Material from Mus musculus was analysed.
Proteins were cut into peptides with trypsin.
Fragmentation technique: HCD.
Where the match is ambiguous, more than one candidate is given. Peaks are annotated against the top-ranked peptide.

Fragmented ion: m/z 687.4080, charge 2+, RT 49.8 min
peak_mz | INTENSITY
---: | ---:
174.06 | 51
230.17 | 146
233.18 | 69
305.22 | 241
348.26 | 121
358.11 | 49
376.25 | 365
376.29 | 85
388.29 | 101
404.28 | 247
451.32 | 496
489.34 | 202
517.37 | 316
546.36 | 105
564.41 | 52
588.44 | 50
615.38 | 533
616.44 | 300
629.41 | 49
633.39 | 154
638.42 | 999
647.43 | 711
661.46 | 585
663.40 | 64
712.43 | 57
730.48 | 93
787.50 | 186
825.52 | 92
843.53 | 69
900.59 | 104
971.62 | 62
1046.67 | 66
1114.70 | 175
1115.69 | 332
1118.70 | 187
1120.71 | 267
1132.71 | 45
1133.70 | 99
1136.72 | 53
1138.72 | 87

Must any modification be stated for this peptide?
Yes, namely a TMTpro tag on the N-terminus, phosphorylation on S4 and a TMTpro tag on K7.

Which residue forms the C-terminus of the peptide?
Lysine, i.e. K.

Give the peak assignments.
451.32 -> y1, 564.41 -> y2, 661.46 -> y3, 376.25 -> b1, 489.34 -> b2, 546.36 -> b3, 730.48 -> y4-H3PO4, 787.50 -> y5-H3PO4, 900.59 -> y6-H3PO4, 615.38 -> b4-H3PO4, 712.43 -> b5-H3PO4, 825.52 -> b6-H3PO4, 348.26 -> a1, 638.42 -> precursor-H3PO4 2+, 305.22 -> intact tag

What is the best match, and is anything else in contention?
(tmtpro)-ALGS(ph)PLK(tmtpro) [almost certain]